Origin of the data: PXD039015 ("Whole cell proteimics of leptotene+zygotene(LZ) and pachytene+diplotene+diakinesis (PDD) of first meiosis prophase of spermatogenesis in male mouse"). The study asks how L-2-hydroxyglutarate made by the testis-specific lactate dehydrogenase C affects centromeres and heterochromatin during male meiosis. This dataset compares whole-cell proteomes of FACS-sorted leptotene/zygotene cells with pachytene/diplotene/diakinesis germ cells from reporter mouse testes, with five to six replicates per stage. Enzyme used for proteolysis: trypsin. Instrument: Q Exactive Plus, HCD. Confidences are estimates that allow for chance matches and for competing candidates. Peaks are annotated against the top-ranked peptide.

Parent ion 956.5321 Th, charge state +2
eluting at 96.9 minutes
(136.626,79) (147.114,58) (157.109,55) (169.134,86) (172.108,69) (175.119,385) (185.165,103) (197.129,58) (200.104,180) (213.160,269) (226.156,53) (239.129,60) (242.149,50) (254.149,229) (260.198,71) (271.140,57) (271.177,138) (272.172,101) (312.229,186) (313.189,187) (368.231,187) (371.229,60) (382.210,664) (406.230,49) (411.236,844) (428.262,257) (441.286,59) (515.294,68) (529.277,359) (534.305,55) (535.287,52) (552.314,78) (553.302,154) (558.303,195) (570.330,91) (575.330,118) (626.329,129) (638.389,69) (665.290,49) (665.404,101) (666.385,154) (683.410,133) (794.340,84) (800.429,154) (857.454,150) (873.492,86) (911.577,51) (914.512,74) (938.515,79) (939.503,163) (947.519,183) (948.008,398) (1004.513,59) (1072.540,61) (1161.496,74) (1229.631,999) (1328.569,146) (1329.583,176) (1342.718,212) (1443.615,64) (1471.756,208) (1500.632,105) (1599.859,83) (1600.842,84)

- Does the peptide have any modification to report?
  Nope.

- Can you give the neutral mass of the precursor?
  M = (m/z − 1.00728) × 2 = 1911.050 Da.

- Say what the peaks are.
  {"y1-H2O": 157.109, "a2": 172.108, "y1": 175.119, "b2": 200.104, "y2": 272.172, "b3": 313.189, "y3-NH3": 368.231, "internal IKE": 371.229, "b4": 441.286, "b5-H2O": 552.314, "b5-NH3": 553.302, "b5": 570.330, "b6-H2O": 665.404, "b6-NH3": 666.385, "b6": 683.410, "y14++": 800.429, "y8": 857.454, "precursor-H2O++": 947.519, "precursor-NH3++": 948.008, "y9": 1004.513, "y11": 1229.631, "y12": 1342.718, "y13": 1471.756, "y14": 1599.859}

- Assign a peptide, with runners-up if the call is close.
  QAIKELPQFATGENLPR (very likely, 90%)

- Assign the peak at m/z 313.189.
  m/z 313.189 represents b3, namely the first 3 residues (QAI), charge 1+.

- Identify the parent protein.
  Apoptosis inhibitor 5 (Api5, O35841), residues 81 to 97.

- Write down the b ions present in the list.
  b2, b3, b4, b5 and b6.

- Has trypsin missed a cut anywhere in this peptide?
  1 left uncut: after K4.